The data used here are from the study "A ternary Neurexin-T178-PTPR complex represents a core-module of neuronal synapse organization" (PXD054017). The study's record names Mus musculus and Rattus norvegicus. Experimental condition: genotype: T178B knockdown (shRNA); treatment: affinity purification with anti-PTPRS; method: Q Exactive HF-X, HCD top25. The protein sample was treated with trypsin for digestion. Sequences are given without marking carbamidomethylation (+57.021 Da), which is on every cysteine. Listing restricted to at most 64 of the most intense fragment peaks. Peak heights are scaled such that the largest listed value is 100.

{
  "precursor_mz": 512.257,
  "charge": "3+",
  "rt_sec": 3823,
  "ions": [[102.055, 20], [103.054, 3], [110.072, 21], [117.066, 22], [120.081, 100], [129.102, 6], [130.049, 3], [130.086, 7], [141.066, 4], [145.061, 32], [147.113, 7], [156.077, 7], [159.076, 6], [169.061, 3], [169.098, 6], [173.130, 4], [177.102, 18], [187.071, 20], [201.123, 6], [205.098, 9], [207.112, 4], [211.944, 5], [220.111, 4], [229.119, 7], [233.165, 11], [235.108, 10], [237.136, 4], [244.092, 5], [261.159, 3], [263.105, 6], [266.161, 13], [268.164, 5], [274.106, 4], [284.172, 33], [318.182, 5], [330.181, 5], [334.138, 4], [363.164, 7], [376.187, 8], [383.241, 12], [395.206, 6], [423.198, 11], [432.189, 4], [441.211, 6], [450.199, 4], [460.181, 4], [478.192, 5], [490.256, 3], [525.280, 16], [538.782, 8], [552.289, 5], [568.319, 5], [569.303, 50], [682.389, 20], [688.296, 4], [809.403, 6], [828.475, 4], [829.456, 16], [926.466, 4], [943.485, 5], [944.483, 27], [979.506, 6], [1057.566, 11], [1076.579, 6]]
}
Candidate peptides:
- SGEGFIDFIGQ[Deamidated]VHK (very likely)
Modifications: deamidation on Q11 | Molecular formula: C70H103N17O22 | Calculated mass: 1533.7464 Da | Explained intensity: 80% | Cleavages seen: 10 of 13
Peak identities: 147.113 is y1, 284.172 is y2, 383.241 is y3, 569.303 is y5, 682.389 is y6, 829.456 is y7, 944.483 is y8, 1057.566 is y9, 145.061 is b2, 274.106 is b3, 478.192 is b5, 129.102 is y1-H2O, 130.086 is y1-NH3, 266.161 is y2-H2O, 926.466 is y8-H2O, 460.181 is b5-H2O, 688.296 is b7-H2O, 117.066 is a2, 450.199 is a5, 159.076 is int. GE-CO, 169.061 is int. GE-H2O, 177.102 is int. GF-CO, 187.071 is int. GE, 201.123 is int. ID-CO, 205.098 is int. GF, 229.119 is int. ID, 233.165 is int. FI-CO, 235.108 is int. DF-CO, 237.136 is int. VH, 244.092 is int. GEG, 261.159 is int. FI, 263.105 is int. DF, 318.182 is int. GFI, 334.138 is int. EGF, 376.187 is int. FID, 423.198 is int. GQ[Deamidated]VH, 102.055 is immonium E, 110.072 is immonium H, 120.081 is immonium F